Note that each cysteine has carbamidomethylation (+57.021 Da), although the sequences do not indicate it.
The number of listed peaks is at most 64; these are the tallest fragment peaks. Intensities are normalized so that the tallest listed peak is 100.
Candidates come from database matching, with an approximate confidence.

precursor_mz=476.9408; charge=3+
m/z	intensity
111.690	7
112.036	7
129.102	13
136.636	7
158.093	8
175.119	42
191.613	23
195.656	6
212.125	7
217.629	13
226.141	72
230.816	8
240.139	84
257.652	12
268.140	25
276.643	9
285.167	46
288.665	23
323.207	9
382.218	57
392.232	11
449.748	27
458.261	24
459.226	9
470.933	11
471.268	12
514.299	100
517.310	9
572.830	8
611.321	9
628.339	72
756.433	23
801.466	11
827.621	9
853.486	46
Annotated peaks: y(4) at 514.299 | b(4)++ at 240.139 | y(5) at 628.339 | b(3) at 382.218 | b(2) at 285.167 | y(7) at 853.486 | y(1) at 175.119 | b(8)-NH3++ at 449.748 | b(2)-NH3 at 268.140 | b(8)++ at 458.261 | b(5)++ at 288.665 | b(3)++ at 191.613 | y(6) at 756.433 | y(4)++ at 257.652 | p-NH3+++ at 471.268 | b(7)-H2O++ at 392.232 | b(7) at 801.466 | p-H2O+++ at 470.933 | PPPPK internal at 517.310 | PPK internal at 323.207 | y(10)++ at 572.830 | y(1)-NH3 at 158.093
Candidate: QRPPPPKNPLER
Confidence in the match: firm, 99%
Close rivals: none
Mods: none; Formula: C63H105N21O17; Bonds covered: 8 of 11; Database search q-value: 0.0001; Measured neutral mass: 1427.801 Da; Order not fixed by the main ion series: Q1-R2, P9-E11

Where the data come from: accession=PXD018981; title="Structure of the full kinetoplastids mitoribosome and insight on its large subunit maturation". The study covers Leishmania tarentolae and Trypanosoma cruzi cruzi. Peptides were generated by digestion with trypsin. Mass spectrometer used: Q Exactive.